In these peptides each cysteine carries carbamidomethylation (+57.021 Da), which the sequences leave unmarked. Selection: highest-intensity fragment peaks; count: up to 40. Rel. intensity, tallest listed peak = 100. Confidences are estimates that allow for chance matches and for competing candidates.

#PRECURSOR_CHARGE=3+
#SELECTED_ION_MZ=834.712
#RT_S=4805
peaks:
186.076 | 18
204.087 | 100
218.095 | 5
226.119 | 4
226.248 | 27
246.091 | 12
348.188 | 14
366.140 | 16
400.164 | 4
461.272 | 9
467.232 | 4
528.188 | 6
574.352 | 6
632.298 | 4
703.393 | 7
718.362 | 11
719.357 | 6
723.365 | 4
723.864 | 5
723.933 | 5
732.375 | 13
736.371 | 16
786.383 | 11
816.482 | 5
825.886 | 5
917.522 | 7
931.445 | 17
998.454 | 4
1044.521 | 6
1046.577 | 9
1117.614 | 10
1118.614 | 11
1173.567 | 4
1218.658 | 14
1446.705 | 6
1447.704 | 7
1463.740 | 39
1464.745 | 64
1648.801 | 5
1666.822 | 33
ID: NMTAETLEILSNK, glycosylated (about 1038 Da of glycan, composition uncertain), 0.90
Observed mass: 2501.114 Da
Annotated peaks: 186.076 -> oxonium HexNAc-H2O, 204.087 -> oxonium HexNAc, 218.095 -> a2, 246.091 -> b2, 348.188 -> y3, 366.140 -> oxonium HexHexNAc, 400.164 -> b4-H2O, 461.272 -> y4, 528.188 -> oxonium Hex2HexNAc, 574.352 -> y5, 703.393 -> y6, 732.375 -> Y0++, 816.482 -> y7, 917.522 -> y8, 1046.577 -> y9, 1117.614 -> y10, 1118.614 -> y10 isotope, 1218.658 -> y11, 1463.740 -> Y0, 1464.745 -> Y0 isotope, 1666.822 -> Y1

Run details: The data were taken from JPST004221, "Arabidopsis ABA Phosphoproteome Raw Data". The sample was obtained from Arabidopsis thaliana. Experimental condition: strain: Col-0; genotype: wild type; material: root; treatment: abscisic acid (ABA); dose: 50 µM; time: 0 min; extract: phosphopeptide enrichment (HAMMOC). Proteins were digested with trypsin. Acquisition: HCD on Q Exactive.